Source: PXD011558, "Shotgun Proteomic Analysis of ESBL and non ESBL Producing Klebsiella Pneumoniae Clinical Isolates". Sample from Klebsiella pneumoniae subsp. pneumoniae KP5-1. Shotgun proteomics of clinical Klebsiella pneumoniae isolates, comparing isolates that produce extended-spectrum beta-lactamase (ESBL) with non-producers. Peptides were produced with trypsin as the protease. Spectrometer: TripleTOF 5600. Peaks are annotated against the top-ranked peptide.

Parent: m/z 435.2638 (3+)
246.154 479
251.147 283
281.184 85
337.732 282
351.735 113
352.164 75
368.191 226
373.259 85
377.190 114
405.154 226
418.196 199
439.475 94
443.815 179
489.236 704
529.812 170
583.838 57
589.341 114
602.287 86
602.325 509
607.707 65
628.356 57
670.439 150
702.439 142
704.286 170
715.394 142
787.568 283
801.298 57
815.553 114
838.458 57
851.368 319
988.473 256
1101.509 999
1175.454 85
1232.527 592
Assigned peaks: y2 246.154; y4 418.196; y5 489.236; y6 602.325; y7 715.394; y11++ 583.838; b2 251.147; b6 702.439; b6++ 351.735; b7 815.553; b8++ 443.815; b10++ 529.812
Proposed sequence: HLKPILLAGDAR
Conf.: 99%
Modified residues: none
Chemical formula: C59H102N18O15
Mass error: -5.8 ppm
Intensity explained: 41%
Backbone bonds with an ion: 7 of 11
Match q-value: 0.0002
Neutral mass: 1302.770 Da
Residues whose order the peaks leave open: K3-I5, G9-D10, A11-R12